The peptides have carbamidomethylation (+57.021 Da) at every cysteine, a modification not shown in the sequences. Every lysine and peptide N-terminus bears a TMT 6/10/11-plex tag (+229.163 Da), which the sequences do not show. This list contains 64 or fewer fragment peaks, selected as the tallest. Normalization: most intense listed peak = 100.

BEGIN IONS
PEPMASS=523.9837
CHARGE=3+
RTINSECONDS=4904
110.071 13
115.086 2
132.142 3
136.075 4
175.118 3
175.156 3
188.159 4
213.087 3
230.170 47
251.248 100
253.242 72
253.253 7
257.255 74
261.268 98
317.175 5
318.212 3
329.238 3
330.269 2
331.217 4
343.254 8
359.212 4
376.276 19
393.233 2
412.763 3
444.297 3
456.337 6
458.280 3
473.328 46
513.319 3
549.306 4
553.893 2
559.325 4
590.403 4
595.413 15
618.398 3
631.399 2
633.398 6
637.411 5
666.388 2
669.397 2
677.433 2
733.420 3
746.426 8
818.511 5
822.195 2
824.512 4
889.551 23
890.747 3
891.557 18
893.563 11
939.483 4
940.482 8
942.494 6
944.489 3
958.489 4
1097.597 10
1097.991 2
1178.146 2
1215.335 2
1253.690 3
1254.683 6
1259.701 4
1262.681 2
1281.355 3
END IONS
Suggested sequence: LLRPDGTDPK, 0.99
Mods: only the fixed ones
Molecular formula: C64[13C]8H122N16[15N]2O20
Monoisotopic mass: 1568.9292 Da
Precursor mass error: +0.1 ppm
Share of listed intensity explained: 25%
Source protein: Dynein heavy chain, axonemal (MGAL_10B040134, A0A8B6GK18)
Protein's organism: Mytilus galloprovincialis
Precursor neutral mass: 1568.929 Da
Fragment ions:
376.276 → y1
473.328 → y2
746.426 → y5
958.489 → y7
343.254 → b1
456.337 → b2
824.512 → b5
412.763 → b5²⁺
1097.597 → b8
549.306 → b8²⁺
940.482 → y7-H2O
595.413 → b3-NH3
230.170 → whole tag

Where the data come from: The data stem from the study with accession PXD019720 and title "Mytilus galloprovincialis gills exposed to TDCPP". The material is from Mytilus galloprovincialis. Proteolysis was carried out with trypsin. The mass spectrometer was LTQ Orbitrap Elite.